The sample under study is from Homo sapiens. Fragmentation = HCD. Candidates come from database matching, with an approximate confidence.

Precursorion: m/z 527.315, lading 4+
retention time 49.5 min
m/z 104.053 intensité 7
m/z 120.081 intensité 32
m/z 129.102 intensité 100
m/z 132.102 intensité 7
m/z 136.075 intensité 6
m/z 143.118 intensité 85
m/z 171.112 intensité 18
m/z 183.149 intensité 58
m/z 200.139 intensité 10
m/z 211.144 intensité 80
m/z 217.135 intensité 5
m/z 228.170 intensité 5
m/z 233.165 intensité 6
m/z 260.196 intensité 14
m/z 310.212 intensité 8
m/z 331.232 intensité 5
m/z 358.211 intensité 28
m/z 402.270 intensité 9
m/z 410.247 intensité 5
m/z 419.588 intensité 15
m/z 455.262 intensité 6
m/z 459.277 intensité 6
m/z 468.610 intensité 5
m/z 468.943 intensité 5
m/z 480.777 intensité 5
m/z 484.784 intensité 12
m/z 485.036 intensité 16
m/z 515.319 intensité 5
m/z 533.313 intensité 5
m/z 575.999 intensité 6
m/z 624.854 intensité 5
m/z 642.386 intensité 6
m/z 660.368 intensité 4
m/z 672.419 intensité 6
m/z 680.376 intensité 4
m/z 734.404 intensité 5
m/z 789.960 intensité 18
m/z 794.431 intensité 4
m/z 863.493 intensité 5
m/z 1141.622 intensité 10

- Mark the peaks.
  104.053 → imm(M)
120.081 → imm(F)
132.102 → y1
143.118 → a2
171.112 → b2
260.196 → y2
310.212 → int. PLV
331.232 → y3
358.211 → int. PLF
402.270 → y4
455.262 → int. PLFP
484.784 → y17(4+)
485.036 → y17(4+)+i
533.313 → y5
575.999 → y15(3+)
672.419 → int. PLVKPH
680.376 → y6
789.960 → y14(2+)
863.493 → y15(2+)
1141.622 → y10

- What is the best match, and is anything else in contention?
  GLPLFPLVKPHINFMAAKL - 99%